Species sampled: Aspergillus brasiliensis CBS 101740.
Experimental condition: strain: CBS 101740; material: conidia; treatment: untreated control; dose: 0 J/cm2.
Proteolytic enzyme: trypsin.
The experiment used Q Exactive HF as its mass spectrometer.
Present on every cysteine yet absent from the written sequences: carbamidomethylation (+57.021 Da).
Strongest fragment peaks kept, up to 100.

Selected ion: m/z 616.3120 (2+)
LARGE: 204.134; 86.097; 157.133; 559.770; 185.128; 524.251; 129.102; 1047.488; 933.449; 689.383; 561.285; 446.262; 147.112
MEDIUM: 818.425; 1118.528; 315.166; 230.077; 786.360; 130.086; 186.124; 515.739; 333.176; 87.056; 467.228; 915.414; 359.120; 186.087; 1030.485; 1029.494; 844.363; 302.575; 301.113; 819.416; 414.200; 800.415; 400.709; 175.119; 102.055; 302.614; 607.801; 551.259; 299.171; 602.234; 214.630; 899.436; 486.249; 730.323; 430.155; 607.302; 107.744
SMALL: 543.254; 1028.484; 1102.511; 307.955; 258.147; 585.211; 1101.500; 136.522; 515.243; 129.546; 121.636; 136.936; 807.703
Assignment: LANDEKDLEGK
Reliability: firm
Competing matches: nothing close
Elemental formula: C51H86N14O21
Theoretical neutral mass: 1230.6092 Da
Precursor error: +0.2 ppm
Bond coverage: 10 of 10
Measured neutral mass: 1230.609 Da
Stretches of unproven order: none
Assignments: 204.134 (y2), 86.097 (Imm-L/I), 157.133 (a2), 559.770 (y10^2), 185.128 (b2), 524.251 (y9^2), 129.102 (y1-H2O), 1047.488 (y9), 933.449 (y8), 689.383 (y6), 561.285 (y5), 446.262 (y4), 147.112 (y1), 818.425 (y7), 1118.528 (y10), 315.166 (y3-H2O), 230.077 (internal-ND), 786.360 (b7), 130.086 (y1-NH3), 186.124 (y2-H2O), 515.739 (y9-NH3^2), 333.176 (y3), 87.056 (Imm-N), 467.228 (y8^2), 359.120 (internal-NDE), 186.087 (internal-AN), 1029.494 (y9-H2O), 301.113 (internal-AND), 414.200 (b4), 800.415 (y7-H2O), 400.709 (y7-H2O^2), 102.055 (Imm-E), 607.801 (parent-NH3^2), 551.259 (y10-NH3^2), 299.171 (b3), 899.436 (b8), 430.155 (internal-ANDE), 607.302 (parent-H2O^2), 543.254 (b10^2), 1028.484 (b9), 1102.511 (y10-NH3+i), 1101.500 (y10-NH3), 515.243 (y9-H2O^2)